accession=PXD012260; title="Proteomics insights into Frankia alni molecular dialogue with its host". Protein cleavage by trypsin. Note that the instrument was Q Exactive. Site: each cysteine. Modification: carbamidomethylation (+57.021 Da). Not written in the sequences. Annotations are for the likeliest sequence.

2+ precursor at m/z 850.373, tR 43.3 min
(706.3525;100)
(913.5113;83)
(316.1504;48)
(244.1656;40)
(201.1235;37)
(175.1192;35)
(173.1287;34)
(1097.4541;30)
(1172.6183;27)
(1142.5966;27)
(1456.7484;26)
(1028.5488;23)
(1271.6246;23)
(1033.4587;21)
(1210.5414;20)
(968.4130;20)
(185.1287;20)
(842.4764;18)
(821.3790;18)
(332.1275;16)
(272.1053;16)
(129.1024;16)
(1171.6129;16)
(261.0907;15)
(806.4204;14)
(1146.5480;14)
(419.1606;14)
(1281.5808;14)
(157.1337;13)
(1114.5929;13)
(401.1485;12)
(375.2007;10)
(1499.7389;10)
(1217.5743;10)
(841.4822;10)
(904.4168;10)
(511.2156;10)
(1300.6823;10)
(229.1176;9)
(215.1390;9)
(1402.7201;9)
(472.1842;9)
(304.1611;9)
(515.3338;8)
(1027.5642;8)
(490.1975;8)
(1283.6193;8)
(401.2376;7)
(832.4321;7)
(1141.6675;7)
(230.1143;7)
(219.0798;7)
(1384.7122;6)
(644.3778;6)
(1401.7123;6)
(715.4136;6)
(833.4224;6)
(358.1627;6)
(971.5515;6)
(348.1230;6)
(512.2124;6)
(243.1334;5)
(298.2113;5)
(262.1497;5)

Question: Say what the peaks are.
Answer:
  175.1192 y1 +R
  304.1611 y2 +E
  375.2007 y3 +A
  706.3525 y6 +PSF
  821.3790 y7 +D
  968.4130 y8 +M[Oxidation]
  1097.4541 y9 +E
  1210.5414 y10 +L
  1281.5808 y11 +A
  419.1606 b4
  490.1975 b5 +A
  904.4168 y8-CH4SO
  1033.4587 y9-CH4SO
  1146.5480 y10-CH4SO
  1217.5743 y11-CH4SO
  272.1053 b3-H2O
  401.1485 b4-H2O
  472.1842 b5-H2O
  332.1275 int MEA
  348.1230 int SME

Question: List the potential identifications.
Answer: ASMEALEM[Oxidation]DPSFAER (confidence 99%)